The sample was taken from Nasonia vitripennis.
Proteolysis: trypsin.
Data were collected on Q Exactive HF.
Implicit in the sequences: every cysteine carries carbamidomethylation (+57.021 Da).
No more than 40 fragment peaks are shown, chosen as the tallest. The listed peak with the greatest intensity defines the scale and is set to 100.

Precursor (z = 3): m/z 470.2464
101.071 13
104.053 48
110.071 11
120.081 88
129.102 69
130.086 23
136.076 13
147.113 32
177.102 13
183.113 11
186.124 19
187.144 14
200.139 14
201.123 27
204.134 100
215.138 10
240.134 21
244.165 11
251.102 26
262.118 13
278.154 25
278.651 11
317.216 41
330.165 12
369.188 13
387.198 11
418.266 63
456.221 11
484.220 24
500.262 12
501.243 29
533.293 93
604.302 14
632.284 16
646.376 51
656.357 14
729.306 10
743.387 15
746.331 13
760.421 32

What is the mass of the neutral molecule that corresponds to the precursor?
The neutral mass is 1407.717 Da, from (m/z − 1.00728) × 3.

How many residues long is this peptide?
12 amino acid residues.

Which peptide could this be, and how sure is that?
QKFNMNLDTLGK
Estimated probability: 99%

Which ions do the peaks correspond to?
204.134 = y2, 533.293 = y5, 120.081 = b2-H2O^2, 129.102 = y1-H2O, 418.266 = y4, 646.376 = y6, 104.053 = imm(M), 317.216 = y3, 147.113 = y1, 760.421 = y7, 501.243 = b4-NH3, 201.123 = y4-NH3^2, 130.086 = y1-NH3, 240.134 = b2-NH3, 186.124 = y2-H2O, 632.284 = b5-NH3, 743.387 = y7-NH3, 187.144 = internal TL-CO, 746.331 = b6-NH3, 262.118 = internal FN, 101.071 = a1, 330.165 = internal LDT, 500.262 = b4-H2O, 215.138 = internal TL

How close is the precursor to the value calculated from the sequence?
Calculated m/z 470.2466 implies an error of -0.5 ppm.

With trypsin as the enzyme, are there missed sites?
1 left uncut: after K2.

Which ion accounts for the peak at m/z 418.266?
m/z 418.266 is labelled y4, which refers to the last 4 residues (TLGK), charge 1+.

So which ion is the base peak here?
The m/z 204.134 peak is y2, meaning the last 2 residues (GK), charge 1+.